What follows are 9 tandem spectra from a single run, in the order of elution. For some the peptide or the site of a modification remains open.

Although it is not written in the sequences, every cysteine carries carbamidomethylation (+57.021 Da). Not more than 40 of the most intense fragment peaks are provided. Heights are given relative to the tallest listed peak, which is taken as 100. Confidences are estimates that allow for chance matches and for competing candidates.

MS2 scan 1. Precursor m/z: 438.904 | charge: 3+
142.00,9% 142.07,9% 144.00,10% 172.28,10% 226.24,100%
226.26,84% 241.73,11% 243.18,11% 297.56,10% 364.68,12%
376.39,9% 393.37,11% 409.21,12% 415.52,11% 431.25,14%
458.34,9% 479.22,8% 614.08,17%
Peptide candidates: unidentified

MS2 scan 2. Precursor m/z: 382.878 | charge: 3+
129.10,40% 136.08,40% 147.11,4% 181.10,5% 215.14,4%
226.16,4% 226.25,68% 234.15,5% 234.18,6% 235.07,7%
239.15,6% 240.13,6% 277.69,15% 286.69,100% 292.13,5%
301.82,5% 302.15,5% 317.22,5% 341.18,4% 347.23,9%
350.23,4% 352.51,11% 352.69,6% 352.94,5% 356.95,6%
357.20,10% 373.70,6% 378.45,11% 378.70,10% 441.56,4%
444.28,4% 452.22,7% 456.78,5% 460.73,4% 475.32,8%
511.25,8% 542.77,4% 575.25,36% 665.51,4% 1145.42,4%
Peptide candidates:
#1 SM[Oxidation]KPDPKLSK - 90%
Modified residues: oxidation on M2
Elemental formula: C49H87N13O16S
Monoisotopic mass: 1145.6114 Da
Bond coverage: 6 of 9
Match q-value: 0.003
Residues the ladder does not order: S1-M2, K3-D5
Fragment matches: 129.10 y1-H2O; 147.11 y1; 234.15 y2; 235.07 b2; 277.69 y5-H2O^2; 286.69 y5^2; 341.18 int KPD; 347.23 y3; 456.78 y8^2; 475.32 y4; 511.25 b5-CH4SO; 575.25 b5

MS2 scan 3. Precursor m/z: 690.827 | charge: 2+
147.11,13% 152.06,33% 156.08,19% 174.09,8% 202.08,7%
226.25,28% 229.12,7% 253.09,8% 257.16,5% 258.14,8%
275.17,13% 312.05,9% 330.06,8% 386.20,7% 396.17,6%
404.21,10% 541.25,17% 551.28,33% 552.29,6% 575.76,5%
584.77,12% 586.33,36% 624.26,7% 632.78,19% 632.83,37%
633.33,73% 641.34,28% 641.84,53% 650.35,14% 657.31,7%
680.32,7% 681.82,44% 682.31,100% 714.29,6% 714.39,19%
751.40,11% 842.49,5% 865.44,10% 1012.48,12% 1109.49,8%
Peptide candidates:
#1 QGS[Phospho]WKQPINSR - 55%
Fragment matches: 586.33 y5; 641.84 parent-H3PO4^2; 681.82 parent-H2O^2; 682.31 parent-NH3^2; 714.39 y6; 842.49 y7

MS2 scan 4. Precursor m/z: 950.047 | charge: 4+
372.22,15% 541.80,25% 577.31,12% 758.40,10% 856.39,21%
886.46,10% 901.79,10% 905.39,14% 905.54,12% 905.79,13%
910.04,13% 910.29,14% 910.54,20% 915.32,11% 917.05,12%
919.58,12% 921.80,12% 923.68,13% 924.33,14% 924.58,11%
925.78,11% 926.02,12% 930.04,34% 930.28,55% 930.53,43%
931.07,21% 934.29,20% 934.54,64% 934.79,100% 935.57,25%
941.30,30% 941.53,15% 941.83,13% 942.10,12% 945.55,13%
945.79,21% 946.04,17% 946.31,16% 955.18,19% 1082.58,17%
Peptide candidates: not identified

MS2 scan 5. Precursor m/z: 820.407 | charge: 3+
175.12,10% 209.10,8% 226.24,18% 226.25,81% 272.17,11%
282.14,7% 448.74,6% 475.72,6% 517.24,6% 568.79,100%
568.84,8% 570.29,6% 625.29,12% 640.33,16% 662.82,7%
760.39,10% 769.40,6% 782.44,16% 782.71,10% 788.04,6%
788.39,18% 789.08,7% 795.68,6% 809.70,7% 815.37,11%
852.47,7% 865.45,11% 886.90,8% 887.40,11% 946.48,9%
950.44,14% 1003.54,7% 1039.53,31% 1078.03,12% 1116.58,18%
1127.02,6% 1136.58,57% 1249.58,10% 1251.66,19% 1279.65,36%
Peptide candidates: unassigned

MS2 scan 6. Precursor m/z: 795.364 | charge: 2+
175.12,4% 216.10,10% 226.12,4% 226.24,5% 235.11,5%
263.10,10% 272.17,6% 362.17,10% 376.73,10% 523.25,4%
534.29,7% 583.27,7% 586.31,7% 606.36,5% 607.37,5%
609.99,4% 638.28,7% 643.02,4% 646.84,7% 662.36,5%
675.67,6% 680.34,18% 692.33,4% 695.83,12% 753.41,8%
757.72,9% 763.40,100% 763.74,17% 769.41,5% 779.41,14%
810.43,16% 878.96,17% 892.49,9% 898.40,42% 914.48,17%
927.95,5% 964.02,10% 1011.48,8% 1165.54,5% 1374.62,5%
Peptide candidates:
#1 TNSAGRS[Phospho]RHPPSSR - 15%
#2 TNS[Phospho]AGRSRHPPSSR - 15%
Localization is not certain.
Fragment matches (first sequence): 175.12 y1; 216.10 b2; 680.34 y6; 1374.62 y12

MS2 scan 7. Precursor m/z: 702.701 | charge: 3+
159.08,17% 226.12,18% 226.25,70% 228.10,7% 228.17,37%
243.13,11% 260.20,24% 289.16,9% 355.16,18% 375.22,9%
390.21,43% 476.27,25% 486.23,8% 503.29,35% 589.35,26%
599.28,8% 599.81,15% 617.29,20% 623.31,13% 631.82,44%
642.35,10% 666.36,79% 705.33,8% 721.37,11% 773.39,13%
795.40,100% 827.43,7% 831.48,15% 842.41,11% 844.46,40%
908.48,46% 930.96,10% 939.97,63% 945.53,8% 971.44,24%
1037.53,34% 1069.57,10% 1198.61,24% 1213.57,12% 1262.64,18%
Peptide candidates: no peptide assigned

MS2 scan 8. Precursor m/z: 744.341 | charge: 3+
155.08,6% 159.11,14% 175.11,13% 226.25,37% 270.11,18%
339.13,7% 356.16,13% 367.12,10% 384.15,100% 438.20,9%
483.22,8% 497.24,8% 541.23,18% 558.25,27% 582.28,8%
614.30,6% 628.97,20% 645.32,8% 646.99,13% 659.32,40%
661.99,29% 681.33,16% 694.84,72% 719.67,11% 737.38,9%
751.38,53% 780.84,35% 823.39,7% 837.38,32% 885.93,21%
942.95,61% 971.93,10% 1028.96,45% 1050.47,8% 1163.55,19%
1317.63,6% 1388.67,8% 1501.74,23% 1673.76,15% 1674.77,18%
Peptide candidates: none found

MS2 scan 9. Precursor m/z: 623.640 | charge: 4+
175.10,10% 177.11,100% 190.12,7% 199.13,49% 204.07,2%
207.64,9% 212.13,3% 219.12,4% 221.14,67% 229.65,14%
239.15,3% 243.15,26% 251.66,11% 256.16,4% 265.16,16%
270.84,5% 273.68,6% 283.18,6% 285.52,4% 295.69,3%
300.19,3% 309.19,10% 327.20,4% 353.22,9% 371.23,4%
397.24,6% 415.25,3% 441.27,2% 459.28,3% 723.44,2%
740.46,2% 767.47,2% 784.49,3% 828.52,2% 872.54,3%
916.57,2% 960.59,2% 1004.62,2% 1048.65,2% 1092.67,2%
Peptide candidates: no peptide assigned

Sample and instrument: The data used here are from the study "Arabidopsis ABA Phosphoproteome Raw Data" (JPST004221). The sample was sourced from Arabidopsis thaliana. The sample: strain: Col-0; genotype: wild type; material: shoot; treatment: abscisic acid (ABA); dose: 50 µM; time: 90 min; extract: phosphopeptide enrichment (HAMMOC). The sample was digested using trypsin. Note that the data were acquired on Q Exactive with HCD fragmentation.